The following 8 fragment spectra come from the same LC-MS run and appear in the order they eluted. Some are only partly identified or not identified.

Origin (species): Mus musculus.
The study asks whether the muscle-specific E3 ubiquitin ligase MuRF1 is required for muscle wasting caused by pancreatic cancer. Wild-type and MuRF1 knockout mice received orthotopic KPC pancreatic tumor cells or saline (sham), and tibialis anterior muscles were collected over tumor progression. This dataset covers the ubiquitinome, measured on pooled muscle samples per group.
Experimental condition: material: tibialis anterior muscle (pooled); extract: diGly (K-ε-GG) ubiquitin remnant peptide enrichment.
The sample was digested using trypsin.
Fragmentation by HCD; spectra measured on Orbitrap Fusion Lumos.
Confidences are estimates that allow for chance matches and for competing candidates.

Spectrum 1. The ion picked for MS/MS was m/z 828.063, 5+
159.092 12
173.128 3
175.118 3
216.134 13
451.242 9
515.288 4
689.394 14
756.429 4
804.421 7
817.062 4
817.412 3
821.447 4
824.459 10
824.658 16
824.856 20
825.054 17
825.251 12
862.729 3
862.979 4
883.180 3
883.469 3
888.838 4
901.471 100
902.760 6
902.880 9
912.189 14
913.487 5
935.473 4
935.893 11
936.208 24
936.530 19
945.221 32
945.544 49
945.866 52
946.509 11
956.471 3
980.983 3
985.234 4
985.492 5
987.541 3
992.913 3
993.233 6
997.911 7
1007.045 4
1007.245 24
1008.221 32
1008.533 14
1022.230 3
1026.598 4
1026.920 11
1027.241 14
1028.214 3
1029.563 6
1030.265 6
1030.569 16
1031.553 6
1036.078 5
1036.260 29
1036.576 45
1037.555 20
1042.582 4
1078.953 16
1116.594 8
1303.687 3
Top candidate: QTHIVRAGVSIRLFIAYQGRPTPTAVWSKPDSNLSIR selected as M+1
Certainty: 0.90
Chemical formula: C186H300N56O51; Bonds covered: 9 of 36; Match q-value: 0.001; Protein match: Titin (Ttn, A2ASS6); Protein's organism: Mus musculus
Peak labels:
159.092 12 immonium W
173.128 3 ?
175.118 3 y1
216.134 13 int. SK
451.242 9 y8^2
515.288 4 y9^2
689.394 14 y6
756.429 4 b20^3
804.421 7 y7
817.062 4 ?
817.412 3 ?
821.447 4 ?
824.459 10 prec-NH3^5
824.658 16 prec-NH3^5+i
824.856 20 prec-NH3^5+2i
825.054 17 prec-NH3^5+3i
825.251 12 ?
862.729 3 ?
862.979 4 ?
883.180 3 ?
883.469 3 y8-H2O
888.838 4 ?
901.471 100 y8
902.760 6 ?
902.880 9 ?
912.189 14 b25^3
913.487 5 ?
935.473 4 ?
935.893 11 ?
936.208 24 ?
936.530 19 ?
945.221 32 b26^3
945.544 49 b9-NH3
945.866 52 ?
946.509 11 ?
956.471 3 ?
980.983 3 ?
985.234 4 ?
985.492 5 ?
987.541 3 ?
992.913 3 ?
993.233 6 ?
997.911 7 ?
1007.045 4 ?
1007.245 24 b27^3
1008.221 32 ?
1008.533 14 ?
1022.230 3 ?
1026.598 4 ?
1026.920 11 ?
1027.241 14 ?
1028.214 3 ?
1029.563 6 y9
1030.265 6 ?
1030.569 16 y9+i
1031.553 6 ?
1036.078 5 ?
1036.260 29 b28^3
1036.576 45 ?
1037.555 20 ?
1042.582 4 ?
1078.953 16 b29^3
1116.594 8 y10
1303.687 3 ?

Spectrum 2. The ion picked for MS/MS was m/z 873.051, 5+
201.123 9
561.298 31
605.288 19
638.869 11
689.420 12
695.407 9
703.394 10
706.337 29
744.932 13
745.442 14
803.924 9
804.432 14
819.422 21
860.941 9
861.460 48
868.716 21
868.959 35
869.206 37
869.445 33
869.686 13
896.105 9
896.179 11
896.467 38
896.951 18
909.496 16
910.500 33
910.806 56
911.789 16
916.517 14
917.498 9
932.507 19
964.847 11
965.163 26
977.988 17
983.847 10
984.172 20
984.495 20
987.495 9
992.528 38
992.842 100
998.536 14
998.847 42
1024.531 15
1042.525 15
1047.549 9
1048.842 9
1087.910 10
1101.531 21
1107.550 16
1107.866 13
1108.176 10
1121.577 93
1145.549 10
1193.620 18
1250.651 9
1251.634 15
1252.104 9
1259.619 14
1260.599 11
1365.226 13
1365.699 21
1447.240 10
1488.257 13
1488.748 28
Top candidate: ITISHVGRFHKLVIDDVRPEDEGDYTFVPDGYALSLSAK selected as M+1
Certainty: 0.40
Also possible: another sequence or form (confidence 0.60)
Peak labels:
201.123 9 y2-NH3
561.298 31 y11^2
605.288 19 ?
638.869 11 b11^2
689.420 12 y7
695.407 9 b12^2
703.394 10 ?
706.337 29 ?
744.932 13 b13^2
745.442 14 ?
803.924 9 ?
804.432 14 ?
819.422 21 ?
860.941 9 ?
861.460 48 ?
868.716 21 ?
868.959 35 ?
869.206 37 ?
869.445 33 prec-NH3^5
869.686 13 ?
896.105 9 ?
896.179 11 ?
896.467 38 ?
896.951 18 ?
909.496 16 y9
910.500 33 y9+i
910.806 56 ?
911.789 16 ?
916.517 14 b16^2
917.498 9 ?
932.507 19 ?
964.847 11 ?
965.163 26 ?
977.988 17 ?
983.847 10 ?
984.172 20 ?
984.495 20 ?
987.495 9 ?
992.528 38 ?
992.842 100 ?
998.536 14 ?
998.847 42 ?
1024.531 15 y10
1042.525 15 ?
1047.549 9 b27^3
1048.842 9 ?
1087.910 10 ?
1101.531 21 ?
1107.550 16 ?
1107.866 13 ?
1108.176 10 ?
1121.577 93 y11
1145.549 10 ?
1193.620 18 ?
1250.651 9 ?
1251.634 15 ?
1252.104 9 ?
1259.619 14 ?
1260.599 11 ?
1365.226 13 b24^2
1365.699 21 ?
1447.240 10 ?
1488.257 13 b26-H2O^2
1488.748 28 b26-NH3^2

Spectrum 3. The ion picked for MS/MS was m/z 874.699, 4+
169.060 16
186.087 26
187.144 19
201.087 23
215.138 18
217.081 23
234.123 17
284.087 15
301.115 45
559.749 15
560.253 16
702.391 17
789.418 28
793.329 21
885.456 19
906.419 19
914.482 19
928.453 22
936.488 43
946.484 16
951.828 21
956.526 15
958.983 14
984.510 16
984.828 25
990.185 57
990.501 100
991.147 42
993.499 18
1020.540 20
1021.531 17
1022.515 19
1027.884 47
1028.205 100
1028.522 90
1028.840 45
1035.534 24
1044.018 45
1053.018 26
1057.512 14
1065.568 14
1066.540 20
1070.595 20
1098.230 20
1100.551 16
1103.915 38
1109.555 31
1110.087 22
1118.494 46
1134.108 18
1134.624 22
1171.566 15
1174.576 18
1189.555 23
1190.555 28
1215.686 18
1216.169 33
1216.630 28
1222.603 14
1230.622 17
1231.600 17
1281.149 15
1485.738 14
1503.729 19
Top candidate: GQDLIDNN(deam)GHYQVIVTRSFTSLVFSNGVERK selected as M+1
Certainty: 0.60
Also possible: GQDLIDNNGHYQ(deam)VIVTRSFTSLVFSNGVERK selected as M+1 (confidence 0.15); GQDLIDN(deam)NGHYQVIVTRSFTSLVFSNGVERK selected as M+1 (confidence 0.10)
Protein match: Titin (Ttn, A2ASS6); Protein's organism: Mus musculus
Peak labels under the best match:
169.060 16 b2-NH3
186.087 26 b2
187.144 19 ?
201.087 23 ?
215.138 18 ?
217.081 23 ?
234.123 17 ?
284.087 15 b3-NH3
301.115 45 b3
559.749 15 ?
560.253 16 ?
702.391 17 y6
789.418 28 y7
793.329 21 ?
885.456 19 ?
906.419 19 ?
914.482 19 y16^2
928.453 22 ?
936.488 43 y8
946.484 16 ?
951.828 21 y25^3
956.526 15 ?
958.983 14 ?
984.510 16 ?
984.828 25 ?
990.185 57 y26^3
990.501 100 ?
991.147 42 ?
993.499 18 ?
1020.540 20 ?
1021.531 17 ?
1022.515 19 ?
1027.884 47 y27^3
1028.205 100 ?
1028.522 90 ?
1028.840 45 ?
1035.534 24 ?
1044.018 45 ?
1053.018 26 ?
1057.512 14 ?
1065.568 14 y28^3
1066.540 20 ?
1070.595 20 ?
1098.230 20 ?
1100.551 16 ?
1103.915 38 y29^3
1109.555 31 ?
1110.087 22 ?
1118.494 46 ?
1134.108 18 y20^2
1134.624 22 ?
1171.566 15 ?
1174.576 18 ?
1189.555 23 ?
1190.555 28 ?
1215.686 18 ?
1216.169 33 ?
1216.630 28 ?
1222.603 14 ?
1230.622 17 b22^2
1231.600 17 ?
1281.149 15 ?
1485.738 14 ?
1503.729 19 ?

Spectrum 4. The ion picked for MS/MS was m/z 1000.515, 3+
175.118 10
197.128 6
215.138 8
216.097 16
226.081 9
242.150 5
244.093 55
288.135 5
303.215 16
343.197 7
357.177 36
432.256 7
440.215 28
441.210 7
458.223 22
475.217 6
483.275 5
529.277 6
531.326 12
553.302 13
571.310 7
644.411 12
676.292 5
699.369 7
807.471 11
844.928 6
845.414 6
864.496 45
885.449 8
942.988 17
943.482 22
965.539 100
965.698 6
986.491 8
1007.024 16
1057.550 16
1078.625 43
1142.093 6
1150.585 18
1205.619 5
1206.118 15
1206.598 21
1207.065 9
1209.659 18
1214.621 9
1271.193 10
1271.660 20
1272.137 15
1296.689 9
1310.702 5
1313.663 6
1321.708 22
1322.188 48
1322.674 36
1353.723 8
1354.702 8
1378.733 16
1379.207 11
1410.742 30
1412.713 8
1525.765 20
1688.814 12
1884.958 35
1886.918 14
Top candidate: NEITLQWTKPVYDGGSMITGYIVEKR selected as M+1
Certainty: 0.99
Chemical formula: C135H212N34O41S; Bonds covered: 23 of 25; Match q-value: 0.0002; Protein match: Titin (Ttn, A2ASS6); Protein's organism: Mus musculus
Peak labels:
175.118 10 y1
197.128 6 int. PV
215.138 8 int. IT
216.097 16 a2
226.081 9 b2-H2O
242.150 5 int. LQ
244.093 55 b2
288.135 5 int. WT
303.215 16 y2
343.197 7 int. TLQ
357.177 36 b3
432.256 7 y3
440.215 28 b4-H2O
441.210 7 ?
458.223 22 b4
475.217 6 int. PVYD
483.275 5 y8^2
529.277 6 int. TLQW
531.326 12 y4
553.302 13 b5-H2O
571.310 7 b5
644.411 12 y5
676.292 5 ?
699.369 7 b6
807.471 11 y6
844.928 6 y15^2
845.414 6 ?
864.496 45 y7
885.449 8 b7
942.988 17 y17^2
943.482 22 y17^2+i
965.539 100 y8
965.698 6 ?
986.491 8 b8
1007.024 16 y18^2
1057.550 16 y19^2
1078.625 43 y9
1142.093 6 y20-NH3^2
1150.585 18 y20^2
1205.619 5 y21-H2O^2
1206.118 15 y21-NH3^2
1206.598 21 ?
1207.065 9 ?
1209.659 18 y10
1214.621 9 y21^2
1271.193 10 ?
1271.660 20 ?
1272.137 15 ?
1296.689 9 y11
1310.702 5 b11
1313.663 6 ?
1321.708 22 ?
1322.188 48 ?
1322.674 36 ?
1353.723 8 y12
1354.702 8 ?
1378.733 16 ?
1379.207 11 ?
1410.742 30 y13
1412.713 8 b25^2
1525.765 20 y14
1688.814 12 y15
1884.958 35 y17
1886.918 14 ?

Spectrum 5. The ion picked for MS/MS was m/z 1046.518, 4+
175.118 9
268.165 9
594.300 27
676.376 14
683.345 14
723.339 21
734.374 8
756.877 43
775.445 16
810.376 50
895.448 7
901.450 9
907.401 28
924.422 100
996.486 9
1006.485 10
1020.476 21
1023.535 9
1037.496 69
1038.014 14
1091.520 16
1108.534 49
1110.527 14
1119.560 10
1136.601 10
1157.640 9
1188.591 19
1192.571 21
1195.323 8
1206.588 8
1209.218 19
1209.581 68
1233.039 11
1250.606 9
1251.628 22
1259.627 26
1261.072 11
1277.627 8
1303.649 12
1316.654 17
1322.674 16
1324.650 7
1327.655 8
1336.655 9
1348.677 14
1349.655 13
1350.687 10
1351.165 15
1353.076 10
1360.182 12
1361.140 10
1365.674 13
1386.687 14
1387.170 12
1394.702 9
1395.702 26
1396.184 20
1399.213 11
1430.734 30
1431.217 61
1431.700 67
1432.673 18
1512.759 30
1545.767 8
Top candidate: AALPSHVVTM(ox)LDNFPTNLHPMSQ(deam)LSAAITALNSESNFAR
Certainty: 0.65
Also possible: AALPSHVVTM(ox)LDNFPTN(deam)LHPMSQLSAAITALNSESNFAR (confidence 0.10); AALPSHVVTM(ox)LDNFPTNLHPMSQLSAAITALNSESNFAR selected as M+1 (confidence 0.05); another sequence or form (confidence 0.20)
Protein match: Citrate synthase, mitochondrial (Cs, Q9CZU6); Protein's organism: Mus musculus
Peak labels under the best match:
175.118 9 y1
268.165 9 ?
594.300 27 y5
676.376 14 b7
683.345 14 b13^2
723.339 21 y6
734.374 8 ?
756.877 43 b14^2
775.445 16 b8
810.376 50 y7
895.448 7 ?
901.450 9 ?
907.401 28 y8-NH3
924.422 100 y8
996.486 9 ?
1006.485 10 y19^2
1020.476 21 y9-NH3
1023.535 9 b10
1037.496 69 y9
1038.014 14 b19^2
1091.520 16 y10-NH3
1108.534 49 y10
1110.527 14 ?
1119.560 10 ?
1136.601 10 b11
1157.640 9 ?
1188.591 19 ?
1192.571 21 y11-NH3
1195.323 8 ?
1206.588 8 ?
1209.218 19 ?
1209.581 68 y11
1233.039 11 ?
1250.606 9 ?
1251.628 22 b12
1259.627 26 ?
1261.072 11 ?
1277.627 8 y35^3
1303.649 12 ?
1316.654 17 b24^2
1322.674 16 y12
1324.650 7 ?
1327.655 8 y25-NH3^2
1336.655 9 ?
1348.677 14 b13-NH3
1349.655 13 ?
1350.687 10 ?
1351.165 15 b25-H2O^2
1353.076 10 ?
1360.182 12 b25^2
1361.140 10 ?
1365.674 13 b13
1386.687 14 b26-H2O^2
1387.170 12 b26-NH3^2
1394.702 9 ?
1395.702 26 b26^2
1396.184 20 ?
1399.213 11 ?
1430.734 30 ?
1431.217 61 b27^2
1431.700 67 ?
1432.673 18 ?
1512.759 30 b14
1545.767 8 ?

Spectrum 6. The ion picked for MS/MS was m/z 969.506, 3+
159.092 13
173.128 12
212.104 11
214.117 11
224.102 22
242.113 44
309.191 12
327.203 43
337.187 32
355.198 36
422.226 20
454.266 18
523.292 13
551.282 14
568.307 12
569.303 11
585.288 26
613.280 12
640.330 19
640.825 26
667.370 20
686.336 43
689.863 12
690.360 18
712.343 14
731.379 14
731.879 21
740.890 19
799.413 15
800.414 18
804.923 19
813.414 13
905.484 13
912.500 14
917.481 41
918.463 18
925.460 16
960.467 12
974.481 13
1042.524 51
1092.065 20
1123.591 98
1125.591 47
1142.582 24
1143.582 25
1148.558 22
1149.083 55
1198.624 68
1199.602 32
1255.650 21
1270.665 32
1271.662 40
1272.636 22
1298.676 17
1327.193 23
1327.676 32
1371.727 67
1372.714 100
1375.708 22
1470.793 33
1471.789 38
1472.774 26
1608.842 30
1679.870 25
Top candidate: unidentified

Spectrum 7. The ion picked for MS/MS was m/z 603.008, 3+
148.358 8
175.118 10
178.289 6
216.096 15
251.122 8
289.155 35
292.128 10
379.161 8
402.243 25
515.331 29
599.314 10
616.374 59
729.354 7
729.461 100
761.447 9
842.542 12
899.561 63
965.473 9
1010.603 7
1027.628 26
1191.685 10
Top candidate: (fo)-FLITNYQGILTLNIR
Certainty: 0.85
Also possible: another sequence or form (confidence 0.15)
Chemical formula: C84H135N21O23; Bonds covered: 9 of 14; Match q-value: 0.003; Protein match: Myosin-binding protein C, fast-type (Mybpc2, Q5XKE0); Protein's organism: Mus musculus
Peak labels:
148.358 8 ?
175.118 10 y1
178.289 6 ?
216.096 15 int. TN
251.122 8 ?
289.155 35 b2
292.128 10 int. YQ
379.161 8 int. TNY
402.243 25 b3
515.331 29 y4
599.314 10 b5-H2O
616.374 59 y5
729.354 7 ?
729.461 100 y6
761.447 9 ?
842.542 12 y7
899.561 63 y8
965.473 9 b8
1010.603 7 y9-NH3
1027.628 26 y9
1191.685 10 ?

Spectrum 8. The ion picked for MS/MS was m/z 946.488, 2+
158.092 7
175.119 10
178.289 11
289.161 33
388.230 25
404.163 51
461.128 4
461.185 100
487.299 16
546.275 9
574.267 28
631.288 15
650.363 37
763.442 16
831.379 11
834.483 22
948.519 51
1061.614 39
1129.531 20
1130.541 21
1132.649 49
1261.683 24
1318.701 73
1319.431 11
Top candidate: C(pyrocam)LFGLGEALNAIYVVGGR
Certainty: 0.70
Also possible: another sequence or form (confidence 0.30)
Peak labels:
158.092 7 y1-NH3
175.119 10 y1
178.289 11 ?
289.161 33 y3
388.230 25 y4
404.163 51 b3
461.128 4 ?
461.185 100 b4
487.299 16 y5
546.275 9 a5
574.267 28 b5
631.288 15 b6
650.363 37 y6
763.442 16 y7
831.379 11 b8
834.483 22 y8
948.519 51 y9
1061.614 39 y10
1129.531 20 b11
1130.541 21 b11+i
1132.649 49 y11
1261.683 24 y12
1318.701 73 y13
1319.431 11 ?